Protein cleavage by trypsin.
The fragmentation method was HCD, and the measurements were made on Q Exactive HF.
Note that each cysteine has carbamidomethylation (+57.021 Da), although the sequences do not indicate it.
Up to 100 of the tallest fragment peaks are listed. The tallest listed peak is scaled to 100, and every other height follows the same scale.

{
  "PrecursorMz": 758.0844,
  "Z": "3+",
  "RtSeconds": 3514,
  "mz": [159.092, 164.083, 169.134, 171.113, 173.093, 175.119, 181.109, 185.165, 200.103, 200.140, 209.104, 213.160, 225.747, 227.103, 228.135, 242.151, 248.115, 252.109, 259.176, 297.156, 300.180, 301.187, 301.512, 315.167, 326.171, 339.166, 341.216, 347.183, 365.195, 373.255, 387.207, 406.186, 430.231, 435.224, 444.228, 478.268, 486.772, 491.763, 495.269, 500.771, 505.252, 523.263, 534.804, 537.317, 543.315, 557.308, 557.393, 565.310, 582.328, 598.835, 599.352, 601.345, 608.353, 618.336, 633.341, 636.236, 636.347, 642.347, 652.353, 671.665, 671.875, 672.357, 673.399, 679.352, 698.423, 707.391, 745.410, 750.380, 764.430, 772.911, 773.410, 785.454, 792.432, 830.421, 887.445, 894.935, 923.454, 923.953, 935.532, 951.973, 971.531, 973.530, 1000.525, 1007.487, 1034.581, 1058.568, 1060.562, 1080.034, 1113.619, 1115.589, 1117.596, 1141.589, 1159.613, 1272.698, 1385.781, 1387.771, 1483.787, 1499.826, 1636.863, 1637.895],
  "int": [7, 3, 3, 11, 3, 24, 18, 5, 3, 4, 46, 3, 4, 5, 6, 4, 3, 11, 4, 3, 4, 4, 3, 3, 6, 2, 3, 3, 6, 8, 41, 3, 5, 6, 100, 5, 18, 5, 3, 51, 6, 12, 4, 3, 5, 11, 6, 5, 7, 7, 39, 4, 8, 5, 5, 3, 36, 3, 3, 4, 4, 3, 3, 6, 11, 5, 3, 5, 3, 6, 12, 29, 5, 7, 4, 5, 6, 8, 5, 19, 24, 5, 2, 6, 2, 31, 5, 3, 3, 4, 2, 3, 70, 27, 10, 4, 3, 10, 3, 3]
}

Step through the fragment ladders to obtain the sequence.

The 3+ precursor ion, m/z 758.0844, has neutral mass 2271.231 Da.

In the y series, reading runs from the C-terminus and begins at water plus a proton (19.018):
y1 175.119: +156.101 = R
y3 373.255: +198.136 = a mass that would fit V + V
y5 599.352: +226.097 = a gap consistent with E + P
y6 698.423: +99.071 = V
y7 785.454: +87.031 = S
y8 971.531: +186.077 = W
y9 1058.568: +87.037 = S
y10 1159.613: +101.045 = T
y11 1272.698: +113.085 = L/I
y12 1385.781: +113.083 = L/I
y13 1499.826: +114.045 = N
From the final y ion to the whole peptide (MH+): 772.41 = an unread stretch

Starting from a proton (1.007), the b series reads from the N-terminus:
b2 209.104: +208.097 = a gap consistent with A + H
b 523.263: +314.159 = a gap consistent with K + W
b 636.347: +113.084 = L/I
b 773.410: +137.063 = H
b 887.445: +114.035 = N
b 1000.525: +113.080 = L/I
b 1113.619: +113.094 = L/I

The steps fix <gap 208.097><gap 314.159>LHNLLTSWSV<gap 226.097><gap 198.136>R, where a mass stands for residues that they leave open. Any L could be I.

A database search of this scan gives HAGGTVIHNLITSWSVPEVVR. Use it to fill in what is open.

208.097: HA, 208.096 by calculation
314.159: GGTV, 314.159 by calculation
226.097: PE, 226.095 by calculation
198.136: VV, 198.137 by calculation
The whole peptide comes to 2271.212 Da, against 2271.231 measured.

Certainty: 0.90
Fragment annotation:
444.228 → b9^2
1159.613 → y10
500.771 → b10^2
209.104 → b2
387.207 → b8^2
599.352 → y5
636.347 → b7
1058.568 → y9
785.454 → y7
1272.698 → y11
175.119 → y1
971.531 → y8
181.109 → a2
773.410 → b8
523.263 → b6
698.423 → y6
252.109 → int HN
557.308 → b11^2
1499.826 → y13
1385.781 → y12
608.353 → a7
373.255 → y3
598.835 → b12-H2O^2
159.092 → W immonium
582.328 → y5-NH3
505.252 → b6-H2O
228.135 → int NL
365.195 → int IHN
435.224 → b9-H2O^2
326.171 → int VPE
491.763 → b10-H2O^2
185.165 → int VI-CO
227.103 → int PE
618.336 → b7-H2O
300.180 → y5^2
887.445 → b9
200.140 → int NL-CO
248.115 → b3-H2O
1113.619 → b11
642.347 → b13-H2O^2
495.269 → a6
213.160 → int VI
406.186 → b5-H2O
315.167 → int GGTV
745.410 → a8
341.216 → int NLI
1000.525 → b10